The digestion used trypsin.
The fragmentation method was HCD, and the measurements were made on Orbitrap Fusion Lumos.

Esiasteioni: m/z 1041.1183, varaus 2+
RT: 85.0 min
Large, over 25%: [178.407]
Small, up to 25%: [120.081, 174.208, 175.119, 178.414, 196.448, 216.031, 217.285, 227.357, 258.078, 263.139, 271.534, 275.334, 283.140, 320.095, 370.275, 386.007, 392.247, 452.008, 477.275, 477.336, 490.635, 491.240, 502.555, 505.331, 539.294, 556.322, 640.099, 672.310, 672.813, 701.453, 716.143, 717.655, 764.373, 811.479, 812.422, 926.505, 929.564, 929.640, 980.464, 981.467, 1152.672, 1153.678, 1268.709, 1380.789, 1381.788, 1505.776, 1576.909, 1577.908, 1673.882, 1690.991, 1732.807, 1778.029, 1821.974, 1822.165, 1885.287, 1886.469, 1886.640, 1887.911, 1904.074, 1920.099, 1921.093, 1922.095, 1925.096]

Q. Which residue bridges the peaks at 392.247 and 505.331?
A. The difference is 113.084, which corresponds to leucine or isoleucine (L/I), residue mass 113.084.

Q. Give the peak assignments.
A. {"y(1)": 175.119, "b(1)": 392.247, "a(2)": 477.336, "b(2)": 505.331, "y(5)-NH3": 539.294, "y(5)": 556.322, "b(4)": 701.453, "y(8)": 811.479, "y(9)": 926.505, "b(6)": 929.564, "y(11)": 1152.672, "y(13)": 1380.789, "y(13) iso1": 1381.788, "y(15)": 1576.909}

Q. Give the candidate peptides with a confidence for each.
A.
1) (tmtpro)-SLPVLDLIDAIAPNAVR 0.99

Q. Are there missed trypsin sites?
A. Missed cleavages: none.

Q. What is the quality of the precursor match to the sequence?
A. Against the calculated m/z of 1041.1181, the error is +0.2 ppm.

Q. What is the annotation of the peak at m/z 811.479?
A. m/z 811.479 corresponds to y(8), i.e. the last 8 residues (AIAPNAVR), charge 1+.